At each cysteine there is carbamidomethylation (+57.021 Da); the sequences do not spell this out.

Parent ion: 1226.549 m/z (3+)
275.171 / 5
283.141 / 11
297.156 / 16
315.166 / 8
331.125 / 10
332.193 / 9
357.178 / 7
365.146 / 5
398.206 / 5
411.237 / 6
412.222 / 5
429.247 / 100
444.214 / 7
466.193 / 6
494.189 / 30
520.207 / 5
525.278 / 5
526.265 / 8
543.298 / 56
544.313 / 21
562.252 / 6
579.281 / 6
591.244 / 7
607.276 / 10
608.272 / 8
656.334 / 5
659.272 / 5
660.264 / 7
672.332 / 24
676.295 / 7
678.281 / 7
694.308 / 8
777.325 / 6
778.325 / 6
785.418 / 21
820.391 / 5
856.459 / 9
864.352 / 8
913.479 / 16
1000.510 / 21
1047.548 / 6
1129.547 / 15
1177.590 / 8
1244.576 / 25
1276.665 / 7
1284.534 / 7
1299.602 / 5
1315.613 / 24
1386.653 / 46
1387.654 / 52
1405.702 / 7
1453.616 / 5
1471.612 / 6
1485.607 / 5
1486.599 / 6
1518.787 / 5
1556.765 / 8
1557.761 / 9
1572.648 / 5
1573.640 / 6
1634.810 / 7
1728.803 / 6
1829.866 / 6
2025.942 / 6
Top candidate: YSNEISPDGSYAWSYETGNGIAADESGALENPGQK
Probability: 0.99
PTMs: none
Backbone bonds with an ion: 18 of 34
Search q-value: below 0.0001
Observed mass: 3676.625 Da
Residues the ladder does not order: Y1-N3, P7-A12, W13-N19, G20-I21, E30-N31, Q34-K35
Peak annotations: 275.17 [y2], 332.19 [y3], 429.25 [y4], 672.33 [y6], 785.42 [y7], 856.46 [y8], 913.48 [y9], 1000.51 [y10], 1129.55 [y11], 1244.58 [y12], 1315.61 [y13], 1386.65 [y14], 1556.77 [y16], 365.15 [b3], 494.19 [b4], 607.28 [b5], 694.31 [b6], 1284.53 [b12], 315.17 [y3-NH3], 411.24 [y4-H2O], 412.22 [y4-NH3], 526.27 [y5-NH3], 676.30 [b6-H2O], 466.19 [a4], 579.28 [a5], 283.14 [internal PGQ], 331.13 [internal SNE], 357.18 [internal NEI], 520.21 [internal PDGSY], 591.24 [internal PDGSYA], 1387.65 [y14 M+1], 1557.76 [y16 M+1]

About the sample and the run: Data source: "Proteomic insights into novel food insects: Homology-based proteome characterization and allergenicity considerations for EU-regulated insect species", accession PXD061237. The sample: material: dried whole insect powder. Proteolysis: trypsin. Tandem mass spectra were obtained on Q Exactive HF.